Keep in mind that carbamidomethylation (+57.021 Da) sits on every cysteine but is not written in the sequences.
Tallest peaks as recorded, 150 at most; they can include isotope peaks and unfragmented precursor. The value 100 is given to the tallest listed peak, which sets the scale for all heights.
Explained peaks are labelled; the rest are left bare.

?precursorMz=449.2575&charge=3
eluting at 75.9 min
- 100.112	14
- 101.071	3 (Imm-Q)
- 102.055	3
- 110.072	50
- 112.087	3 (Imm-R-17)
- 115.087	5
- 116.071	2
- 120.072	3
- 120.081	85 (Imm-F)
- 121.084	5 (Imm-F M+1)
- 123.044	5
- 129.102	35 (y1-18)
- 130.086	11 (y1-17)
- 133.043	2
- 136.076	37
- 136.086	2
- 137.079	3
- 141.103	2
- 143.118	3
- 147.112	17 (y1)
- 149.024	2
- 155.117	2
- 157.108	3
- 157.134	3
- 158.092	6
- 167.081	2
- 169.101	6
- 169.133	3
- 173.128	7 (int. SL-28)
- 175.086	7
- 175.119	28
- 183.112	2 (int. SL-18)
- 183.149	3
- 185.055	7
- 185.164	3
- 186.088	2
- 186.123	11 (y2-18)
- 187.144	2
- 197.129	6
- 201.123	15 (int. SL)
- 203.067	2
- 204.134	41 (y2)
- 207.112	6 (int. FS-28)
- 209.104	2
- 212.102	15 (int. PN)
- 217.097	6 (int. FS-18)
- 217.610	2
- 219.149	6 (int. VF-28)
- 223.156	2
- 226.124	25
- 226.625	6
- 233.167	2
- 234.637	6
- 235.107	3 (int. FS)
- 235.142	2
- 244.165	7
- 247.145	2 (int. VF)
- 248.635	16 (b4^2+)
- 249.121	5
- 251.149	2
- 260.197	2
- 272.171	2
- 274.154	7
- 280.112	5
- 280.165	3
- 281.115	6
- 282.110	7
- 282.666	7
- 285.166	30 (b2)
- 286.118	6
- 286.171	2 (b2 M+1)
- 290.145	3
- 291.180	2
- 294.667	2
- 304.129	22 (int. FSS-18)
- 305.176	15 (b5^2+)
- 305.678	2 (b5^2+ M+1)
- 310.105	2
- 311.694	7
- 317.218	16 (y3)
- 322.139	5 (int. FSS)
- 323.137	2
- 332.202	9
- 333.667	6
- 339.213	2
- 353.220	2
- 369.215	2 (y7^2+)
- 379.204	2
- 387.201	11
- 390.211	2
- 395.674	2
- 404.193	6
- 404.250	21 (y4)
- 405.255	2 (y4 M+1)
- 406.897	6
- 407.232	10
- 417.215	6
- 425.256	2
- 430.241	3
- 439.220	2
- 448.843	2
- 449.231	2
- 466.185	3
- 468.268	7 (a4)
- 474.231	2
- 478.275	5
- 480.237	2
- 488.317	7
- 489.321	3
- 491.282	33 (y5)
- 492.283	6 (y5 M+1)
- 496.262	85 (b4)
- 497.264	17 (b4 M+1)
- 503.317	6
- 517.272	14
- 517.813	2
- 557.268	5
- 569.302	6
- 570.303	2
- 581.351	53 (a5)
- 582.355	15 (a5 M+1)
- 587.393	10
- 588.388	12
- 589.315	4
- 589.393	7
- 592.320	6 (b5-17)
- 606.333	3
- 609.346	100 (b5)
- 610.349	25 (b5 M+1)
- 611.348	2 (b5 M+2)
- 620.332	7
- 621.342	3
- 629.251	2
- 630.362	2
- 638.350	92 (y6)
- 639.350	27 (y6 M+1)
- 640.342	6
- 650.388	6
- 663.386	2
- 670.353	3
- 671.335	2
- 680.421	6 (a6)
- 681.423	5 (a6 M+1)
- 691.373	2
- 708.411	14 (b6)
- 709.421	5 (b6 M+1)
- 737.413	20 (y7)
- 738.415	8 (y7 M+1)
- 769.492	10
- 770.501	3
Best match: RQPNLVFSSLGK
Probability correct: 99%
Modified residues: none
Elemental formula: C60H100N18O17
Precursor error: -0.5 ppm
Intensity explained: 62%
Bonds covered: 9 of 11
Residues the ladder does not order: R1-Q2, P3-N4

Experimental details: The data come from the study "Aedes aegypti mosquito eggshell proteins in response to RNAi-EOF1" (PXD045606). The sample was obtained from Aedes aegypti aegypti. Recorded for this sample: material: eggshell from mature ovarian follicles; extract: 6 M guanidine hydrochloride extraction, gel band; time: 4 days after blood meal. The proteins were cleaved with trypsin. Spectra from Q Exactive Plus.